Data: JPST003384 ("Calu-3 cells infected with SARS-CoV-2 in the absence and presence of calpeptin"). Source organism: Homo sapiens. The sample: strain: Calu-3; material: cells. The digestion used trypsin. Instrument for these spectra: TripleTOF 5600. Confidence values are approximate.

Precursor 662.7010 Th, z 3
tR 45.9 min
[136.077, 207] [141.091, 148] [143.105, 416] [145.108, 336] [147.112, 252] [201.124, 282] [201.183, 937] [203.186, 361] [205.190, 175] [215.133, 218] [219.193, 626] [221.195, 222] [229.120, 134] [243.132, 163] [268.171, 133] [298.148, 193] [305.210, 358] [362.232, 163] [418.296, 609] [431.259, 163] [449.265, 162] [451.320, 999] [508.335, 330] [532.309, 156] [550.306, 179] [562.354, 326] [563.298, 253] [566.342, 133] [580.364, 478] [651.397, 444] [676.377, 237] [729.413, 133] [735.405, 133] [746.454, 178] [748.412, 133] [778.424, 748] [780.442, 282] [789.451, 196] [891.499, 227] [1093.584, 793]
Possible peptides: {"[+304.2054]-GSTLDLSDLEAEK[+304.2054]": 0.99}
PTMs: an iTRAQ 8-plex tag on the N-terminus and an iTRAQ 8-plex tag on K13
Elemental formula: C71[13C]14H144N20[15N]2O31
Precursor mass error: +1.7 ppm
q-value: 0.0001
Neutral mass: 1985.081 Da
Residues the ladder does not order: L4-D5, S7-D8
Peak assignments:
| m/z | ion |
|---|---|
| 201.124 | LS internal |
| 229.120 | LD internal |
| 243.132 | LE internal |
| 305.210 | tag ion |
| 362.232 | b1 |
| 431.259 | b2-18 |
| 449.265 | b2 |
| 451.320 | y1 |
| 532.309 | b3-18 |
| 550.306 | b3 |
| 562.354 | y2-18 |
| 580.364 | y2 |
| 651.397 | y3 |
| 778.424 | b5 |
| 780.442 | y4 |
| 891.499 | b6 |
| 1093.584 | b8 |